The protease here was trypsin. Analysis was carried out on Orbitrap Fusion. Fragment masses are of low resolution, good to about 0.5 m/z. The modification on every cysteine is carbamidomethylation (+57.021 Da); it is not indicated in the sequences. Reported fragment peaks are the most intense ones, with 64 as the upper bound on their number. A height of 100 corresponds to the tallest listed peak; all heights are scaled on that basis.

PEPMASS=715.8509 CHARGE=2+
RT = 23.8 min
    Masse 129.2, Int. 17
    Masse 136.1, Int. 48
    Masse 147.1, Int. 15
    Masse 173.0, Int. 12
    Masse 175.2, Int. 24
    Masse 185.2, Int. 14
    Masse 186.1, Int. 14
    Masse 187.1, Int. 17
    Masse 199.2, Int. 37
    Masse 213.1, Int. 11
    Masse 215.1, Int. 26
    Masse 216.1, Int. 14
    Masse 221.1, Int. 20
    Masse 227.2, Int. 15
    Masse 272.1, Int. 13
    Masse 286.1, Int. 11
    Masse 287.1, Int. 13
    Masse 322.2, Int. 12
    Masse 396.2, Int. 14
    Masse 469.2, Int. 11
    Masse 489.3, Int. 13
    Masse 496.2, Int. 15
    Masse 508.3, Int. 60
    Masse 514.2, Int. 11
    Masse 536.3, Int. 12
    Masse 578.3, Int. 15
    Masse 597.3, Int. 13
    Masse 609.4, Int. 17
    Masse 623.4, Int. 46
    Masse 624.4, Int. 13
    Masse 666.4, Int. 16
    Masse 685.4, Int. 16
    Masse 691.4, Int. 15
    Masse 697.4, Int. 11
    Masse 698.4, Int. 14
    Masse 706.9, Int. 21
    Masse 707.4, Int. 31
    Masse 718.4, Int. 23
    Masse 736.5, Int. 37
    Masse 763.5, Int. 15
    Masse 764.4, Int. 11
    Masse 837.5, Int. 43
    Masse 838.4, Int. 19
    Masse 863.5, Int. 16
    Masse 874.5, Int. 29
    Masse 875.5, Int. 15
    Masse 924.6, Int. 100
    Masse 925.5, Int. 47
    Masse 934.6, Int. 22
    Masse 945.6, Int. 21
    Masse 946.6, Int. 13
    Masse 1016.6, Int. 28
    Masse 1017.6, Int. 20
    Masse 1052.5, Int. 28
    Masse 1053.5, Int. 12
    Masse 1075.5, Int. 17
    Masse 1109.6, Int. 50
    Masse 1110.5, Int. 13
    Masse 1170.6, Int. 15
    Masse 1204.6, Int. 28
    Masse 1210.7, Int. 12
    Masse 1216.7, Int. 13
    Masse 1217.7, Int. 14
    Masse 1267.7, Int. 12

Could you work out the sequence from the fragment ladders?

Charge 2+ and m/z 715.8509 put the neutral mass of the precursor at 1429.687 Da.

Here is the y series, read from the C-terminus and starting from water plus a proton (19.018):
y1 175.2: +156.2 = R
y? 508.3: +333.1 = tentatively F + W, or M(+15.99) + W, order unknown
y? 623.4: +115.1 = D
y? 736.5: +113.1 = L/I
y? 837.5: +101.0 = T
y? 924.6: +87.1 = S
y? 1052.5: +127.9 = K/Q
y? 1109.6: +57.1 = G
y? 1210.7: +101.1 = T
y? 1267.7: +57.0 = G
Taking the last y ion from MH+ leaves 163.0 = Y

b series, read from the N-terminus, beginning at a proton (1.007):
b2 221.1: +220.1 = tentatively G + Y, order unknown
b3 322.2: +101.1 = T

Result: YGTG(K/Q)STLD{333.1}R, incomplete where a mass is shown. L is written for L/I.

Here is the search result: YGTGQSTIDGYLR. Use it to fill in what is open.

GYL accounts for the 333.1 gap (calc. 333.169).
Total: 1429.684 Da calculated, 1429.687 Da from the precursor.

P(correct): 0.99
Fragment matches:
mz,ion
175.2,y1
221.1,b2
322.2,b3
489.3,b5-H2O
508.3,y4
623.4,y5
624.4,y5 isotope
706.9,precursor-H2O(2+)
718.4,y6-H2O
736.5,y6
837.5,y7
838.4,y7 isotope
924.6,y8
925.5,y8 isotope
1052.5,y9
1053.5,y9 isotope
1109.6,y10
1110.5,y10 isotope
1210.7,y11
1267.7,y12